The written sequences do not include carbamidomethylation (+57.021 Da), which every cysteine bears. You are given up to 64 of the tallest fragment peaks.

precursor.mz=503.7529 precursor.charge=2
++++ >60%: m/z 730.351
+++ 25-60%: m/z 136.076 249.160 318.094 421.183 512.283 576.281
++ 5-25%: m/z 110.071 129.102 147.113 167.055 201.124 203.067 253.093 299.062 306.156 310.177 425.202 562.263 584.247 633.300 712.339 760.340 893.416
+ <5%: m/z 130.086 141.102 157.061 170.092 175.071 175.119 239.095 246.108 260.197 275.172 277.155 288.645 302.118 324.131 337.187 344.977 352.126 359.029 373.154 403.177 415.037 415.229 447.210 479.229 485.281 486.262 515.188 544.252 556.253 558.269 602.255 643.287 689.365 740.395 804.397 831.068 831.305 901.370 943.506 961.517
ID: IYPAHDYK
How sure: 0.99
PTMs: none
Explained intensity: 58%
Cleavages seen: 7 of 7
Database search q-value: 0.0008
Order taken from the database: none
Fragment matches:
110.071,Imm-H
129.102,y1-H2O
130.086,y1-NH3
136.076,Imm-Y
147.113,y1
249.160,a2
253.093,HD internal
277.155,b2
306.156,PAH internal
310.177,y2
324.131,AHD internal
421.183,PAHD internal
425.202,y3
447.210,y7++
544.252,y4-H2O
562.263,y4
584.247,PAHDY internal
633.300,y5
712.339,y6-H2O
730.351,y6
893.416,y7
Further peaks fit a co-eluting peptide: SDDLPGM(+15.99)AGK, 2+, precursor 503.73. Ions: b2 203.067, y3 275.172, b3 318.094, y5 479.229, y6 576.281, y7 689.365, y8 804.397

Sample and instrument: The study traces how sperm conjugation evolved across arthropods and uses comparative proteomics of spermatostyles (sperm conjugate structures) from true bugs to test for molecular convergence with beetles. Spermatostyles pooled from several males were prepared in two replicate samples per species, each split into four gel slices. Conditions of this sample: organism: Cuerna striata; material: spermatostyles (pooled from several males); extract: SDS-PAGE gel slice, in-gel tryptic digest; fraction: gel slice 3. Digestion: trypsin. The mass spectrometer was Orbitrap Fusion Lumos.